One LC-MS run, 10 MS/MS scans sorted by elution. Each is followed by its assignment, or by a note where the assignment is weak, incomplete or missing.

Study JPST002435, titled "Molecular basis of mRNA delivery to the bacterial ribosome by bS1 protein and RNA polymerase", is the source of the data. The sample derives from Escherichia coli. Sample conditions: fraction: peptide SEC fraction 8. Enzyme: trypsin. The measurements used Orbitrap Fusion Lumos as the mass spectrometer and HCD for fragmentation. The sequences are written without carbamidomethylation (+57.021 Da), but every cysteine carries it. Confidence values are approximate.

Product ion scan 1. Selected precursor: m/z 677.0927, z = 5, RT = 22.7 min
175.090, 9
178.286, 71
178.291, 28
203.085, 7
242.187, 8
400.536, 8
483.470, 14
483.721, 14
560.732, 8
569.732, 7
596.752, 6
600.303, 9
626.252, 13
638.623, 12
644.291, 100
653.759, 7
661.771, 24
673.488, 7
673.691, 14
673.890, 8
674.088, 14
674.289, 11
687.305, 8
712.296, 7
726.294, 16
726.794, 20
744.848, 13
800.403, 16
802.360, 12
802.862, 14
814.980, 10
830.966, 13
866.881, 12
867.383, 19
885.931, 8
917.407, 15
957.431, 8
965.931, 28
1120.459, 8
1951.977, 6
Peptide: MAEENKW(diox)TDNAEPTEDSSDYHVTTSQHAR (less likely)
Peak labels: a2 = 175.090 | b2 = 203.085 | y10+++ = 400.536 | y10++ = 600.303 | b10++ = 626.252 | y17+++ = 644.291 | b11++ = 661.771 | prec-H2O^5 = 673.488 | prec-NH3^5 = 673.691 | prec-NH3^5 iso1 = 673.890 | prec-NH3^5 iso2 = 674.088 | prec-NH3^5 iso3 = 674.289 | y18+++ = 687.305 | b12++ = 726.294 | b12++ iso1 = 726.794 | y13++ = 744.848 | y7 = 800.403 | y14++ = 802.360 | y14++ iso1 = 802.862 | y15++ = 866.881 | y15++ iso1 = 867.383 | y16++ = 917.407 | y17++ = 965.931

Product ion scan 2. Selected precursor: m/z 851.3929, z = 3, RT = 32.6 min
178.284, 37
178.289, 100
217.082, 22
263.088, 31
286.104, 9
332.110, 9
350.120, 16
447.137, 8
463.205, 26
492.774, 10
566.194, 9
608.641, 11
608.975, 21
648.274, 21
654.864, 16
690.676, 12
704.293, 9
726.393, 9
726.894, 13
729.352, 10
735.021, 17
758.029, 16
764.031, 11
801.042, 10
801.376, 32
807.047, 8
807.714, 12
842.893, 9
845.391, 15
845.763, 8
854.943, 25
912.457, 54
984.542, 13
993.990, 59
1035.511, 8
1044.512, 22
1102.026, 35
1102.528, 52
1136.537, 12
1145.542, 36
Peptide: no confident match

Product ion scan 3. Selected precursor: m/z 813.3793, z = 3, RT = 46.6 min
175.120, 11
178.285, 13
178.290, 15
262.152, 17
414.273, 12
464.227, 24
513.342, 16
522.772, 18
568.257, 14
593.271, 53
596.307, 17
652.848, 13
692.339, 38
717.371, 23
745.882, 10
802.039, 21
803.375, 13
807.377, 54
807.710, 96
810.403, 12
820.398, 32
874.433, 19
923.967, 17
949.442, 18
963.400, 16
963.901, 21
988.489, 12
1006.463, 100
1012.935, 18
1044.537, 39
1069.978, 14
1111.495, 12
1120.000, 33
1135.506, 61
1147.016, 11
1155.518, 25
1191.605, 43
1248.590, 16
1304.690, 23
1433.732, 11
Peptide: KATIVNAGSSDFLEGEQVEYSR + a calcium ion in place of two protons (+37.947 Da) (site open) (highly likely)
Peak labels: y1 = 175.120 | y2 = 262.152 | b4 = 414.273 | b5 = 513.342 | b11++ = 522.772 | b12++ = 596.307 | b13++ = 652.848 | b14++ = 717.371 | b15++ = 745.882 | prec-H2O+++ = 807.377 | prec-NH3+++ = 807.710 | b16++ = 810.403 | b17++ = 874.433 | b18++ = 923.967 | y17++ = 963.400 | y17++ iso1 = 963.901 | y18++ = 1012.935 | b11 = 1044.537 | y20-NH3++ = 1111.495 | y20++ = 1120.000 | y21-NH3++ = 1147.016 | y21++ = 1155.518 | b12 = 1191.605 | b13 = 1304.690 | b14 = 1433.732

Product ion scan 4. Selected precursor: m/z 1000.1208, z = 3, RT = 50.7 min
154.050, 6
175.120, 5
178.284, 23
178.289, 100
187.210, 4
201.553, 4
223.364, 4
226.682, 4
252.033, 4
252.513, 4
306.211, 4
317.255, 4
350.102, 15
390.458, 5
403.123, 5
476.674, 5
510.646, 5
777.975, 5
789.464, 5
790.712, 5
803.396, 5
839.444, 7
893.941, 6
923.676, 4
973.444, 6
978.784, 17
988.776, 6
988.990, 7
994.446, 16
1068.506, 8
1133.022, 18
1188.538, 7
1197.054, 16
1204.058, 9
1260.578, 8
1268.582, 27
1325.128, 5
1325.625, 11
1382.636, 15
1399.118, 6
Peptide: SM(ox)DLE(me)QECEQLREELNETNSETKR (about even)
Peak labels: y1 = 175.120 | b3 = 350.102 | y13++ = 803.396 | prec-CH4SO+++ = 978.784 | prec-NH3+++ = 994.446 | y17++ = 1068.506 | y18++ = 1133.022 | y19-NH3++ = 1188.538 | y19++ = 1197.054 | y20++ = 1268.582 | y21++ = 1325.128 | y21++ iso1 = 1325.625 | y22++ = 1382.636

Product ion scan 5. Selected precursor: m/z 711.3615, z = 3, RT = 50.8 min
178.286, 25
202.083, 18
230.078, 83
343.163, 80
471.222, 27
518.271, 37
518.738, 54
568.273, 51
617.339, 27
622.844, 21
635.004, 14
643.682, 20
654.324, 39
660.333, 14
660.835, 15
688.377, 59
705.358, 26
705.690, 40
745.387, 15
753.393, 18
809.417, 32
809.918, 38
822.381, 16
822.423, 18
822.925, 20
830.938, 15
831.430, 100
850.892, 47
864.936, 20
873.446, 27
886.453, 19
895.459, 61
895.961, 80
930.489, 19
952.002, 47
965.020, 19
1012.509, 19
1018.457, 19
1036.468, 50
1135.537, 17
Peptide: NDLQGATLAIVPGDPDRVEK and an aluminium ion in place of three protons (+23.958 Da), position not fixed by the fragments (about even)
Peak labels: a2 = 202.083 | b2 = 230.078 | b3 = 343.163 | b4 = 471.222 | y9++ = 518.738 | y10++ = 568.273 | y18+++ = 635.004 | y12++ = 660.333 | y12++ iso1 = 660.835 | prec-H2O+++ = 705.358 | prec-NH3+++ = 705.690 | y16-H2O++ = 822.423 | y16-H2O++ iso1 = 822.925 | y16++ = 831.430 | y17-H2O++ = 886.453 | y17++ = 895.459 | y17++ iso1 = 895.961 | y18++ = 952.002 | y9-H2O = 1018.457 | y9 = 1036.468 | y10 = 1135.537

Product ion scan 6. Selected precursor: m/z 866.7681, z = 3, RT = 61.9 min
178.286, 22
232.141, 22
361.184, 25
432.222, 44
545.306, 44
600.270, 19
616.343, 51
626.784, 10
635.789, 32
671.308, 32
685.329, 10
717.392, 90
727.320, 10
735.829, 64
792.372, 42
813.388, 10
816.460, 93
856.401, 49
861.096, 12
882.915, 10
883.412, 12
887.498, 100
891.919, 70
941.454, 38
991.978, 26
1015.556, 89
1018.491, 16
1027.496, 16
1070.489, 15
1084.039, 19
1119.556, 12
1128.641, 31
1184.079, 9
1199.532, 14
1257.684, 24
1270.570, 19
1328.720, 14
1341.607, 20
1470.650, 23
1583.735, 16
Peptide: ERQE(me)QQEQEAAELQAVTAIAEGR (less likely) / E(me)RQEQQEQEAAELQAVTAIAEGR (less likely) / ER(me)QEQQEQEAAELQAVTAIAEGR (less likely)
Peak labels (best match): y2 = 232.141 | y3 = 361.184 | y4 = 432.222 | y5 = 545.306 | b9++ = 600.270 | y6 = 616.343 | b10-H2O++ = 626.784 | b10++ = 635.789 | b11++ = 671.308 | b5 = 685.329 | y7 = 717.392 | b12-NH3++ = 727.320 | b12++ = 735.829 | b13++ = 792.372 | b6 = 813.388 | y8 = 816.460 | b14++ = 856.401 | prec-NH3+++ = 861.096 | b15-H2O++ = 882.915 | b15-NH3++ = 883.412 | y9 = 887.498 | b15++ = 891.919 | b16++ = 941.454 | b17++ = 991.978 | y10 = 1015.556 | b18-H2O++ = 1018.491 | b18++ = 1027.496 | b8 = 1070.489 | b19++ = 1084.039 | b20++ = 1119.556 | y11 = 1128.641 | b21++ = 1184.079 | b9 = 1199.532 | y12 = 1257.684 | b10 = 1270.570 | y13 = 1328.720 | b11 = 1341.607 | b12 = 1470.650 | b13 = 1583.735

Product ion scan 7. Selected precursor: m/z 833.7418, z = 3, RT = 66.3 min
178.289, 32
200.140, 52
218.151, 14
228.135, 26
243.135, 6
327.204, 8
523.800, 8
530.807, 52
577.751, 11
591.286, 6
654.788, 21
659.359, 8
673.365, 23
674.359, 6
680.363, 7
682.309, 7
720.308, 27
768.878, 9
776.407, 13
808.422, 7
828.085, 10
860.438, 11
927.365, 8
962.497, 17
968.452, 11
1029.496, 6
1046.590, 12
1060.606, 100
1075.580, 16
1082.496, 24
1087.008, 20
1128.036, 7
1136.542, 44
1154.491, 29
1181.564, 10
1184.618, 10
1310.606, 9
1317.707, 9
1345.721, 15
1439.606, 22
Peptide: NIVDGNHQM(ox)EPGMPE(me)SFNVLLK (less likely)
Peak labels: a2 = 200.140 | b2 = 228.135 | b3 = 327.204 | y9++ = 530.807 | b10++ = 577.751 | b12++ = 654.788 | y12++ = 673.365 | b13++ = 720.308 | y18++ = 1029.496 | y9 = 1060.606 | y19++ = 1087.008 | y20-NH3++ = 1128.036 | y20++ = 1136.542 | b10 = 1154.491 | y12 = 1345.721 | b13 = 1439.606

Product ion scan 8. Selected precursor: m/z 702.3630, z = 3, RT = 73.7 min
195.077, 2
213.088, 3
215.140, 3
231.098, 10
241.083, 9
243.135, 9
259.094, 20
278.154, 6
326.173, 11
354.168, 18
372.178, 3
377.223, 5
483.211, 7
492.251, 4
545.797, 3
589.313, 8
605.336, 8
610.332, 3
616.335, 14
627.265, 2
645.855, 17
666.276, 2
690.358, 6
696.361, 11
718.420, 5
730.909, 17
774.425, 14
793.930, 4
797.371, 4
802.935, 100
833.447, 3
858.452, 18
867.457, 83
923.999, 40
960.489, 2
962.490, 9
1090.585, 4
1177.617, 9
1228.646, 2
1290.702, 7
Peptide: no confident match

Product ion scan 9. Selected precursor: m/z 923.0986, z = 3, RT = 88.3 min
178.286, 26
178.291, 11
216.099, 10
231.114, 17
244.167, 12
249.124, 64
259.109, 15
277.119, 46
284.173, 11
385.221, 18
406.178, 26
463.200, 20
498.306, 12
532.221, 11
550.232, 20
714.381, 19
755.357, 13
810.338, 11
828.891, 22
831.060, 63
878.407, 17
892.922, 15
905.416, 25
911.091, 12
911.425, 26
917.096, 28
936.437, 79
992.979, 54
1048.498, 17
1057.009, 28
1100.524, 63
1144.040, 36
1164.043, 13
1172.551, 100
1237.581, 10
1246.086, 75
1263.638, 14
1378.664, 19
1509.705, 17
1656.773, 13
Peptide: EFFGSSQLSQFMDQN(-nh3)NPLSEITHK (less likely) / EFFGSSQLSQFMDQNN(-nh3)PLSEITHK (less likely) / EFFGSSQLSQFMDQ(-nh3)NNPLSEITHK (less likely)
Peak labels (best match): int SQ = 216.099 | a2 = 249.124 | b2-H2O = 259.109 | b2 = 277.119 | y2 = 284.173 | y3 = 385.221 | b3-H2O = 406.178 | b4-H2O = 463.200 | y4 = 498.306 | b5-H2O = 550.232 | y6 = 714.381 | y13++ = 755.357 | y14++ = 828.891 | y22+++ = 831.060 | b8-H2O = 878.407 | y15++ = 892.922 | prec-H2O+++ = 917.096 | y16++ = 936.437 | y17++ = 992.979 | y18-NH3++ = 1048.498 | y18++ = 1057.009 | y19++ = 1100.524 | y20++ = 1144.040 | y21-NH3++ = 1164.043 | y21++ = 1172.551 | y22-NH3++ = 1237.581 | y22++ = 1246.086 | y11 = 1263.638 | y12 = 1378.664 | y13 = 1509.705 | y14 = 1656.773

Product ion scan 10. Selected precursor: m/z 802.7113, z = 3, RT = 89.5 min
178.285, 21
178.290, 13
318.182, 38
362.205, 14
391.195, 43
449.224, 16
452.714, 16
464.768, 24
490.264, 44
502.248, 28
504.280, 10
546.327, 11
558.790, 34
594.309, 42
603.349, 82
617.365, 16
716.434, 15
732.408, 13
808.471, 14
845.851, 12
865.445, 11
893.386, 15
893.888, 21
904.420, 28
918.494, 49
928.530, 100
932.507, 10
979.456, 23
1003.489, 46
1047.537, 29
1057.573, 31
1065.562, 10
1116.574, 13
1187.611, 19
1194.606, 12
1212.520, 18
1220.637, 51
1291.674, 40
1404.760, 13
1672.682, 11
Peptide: VAFMPW(diox)NGYNFEDSILVSER (less likely)
Peak labels: b3 = 318.182 | y3 = 391.195 | b4 = 449.224 | y4 = 490.264 | y5 = 603.349 | y6 = 716.434 | y8 = 918.494 | y16++ = 979.456 | y9 = 1047.537 | y10 = 1194.606 | b10 = 1212.520 | b14-H2O = 1672.682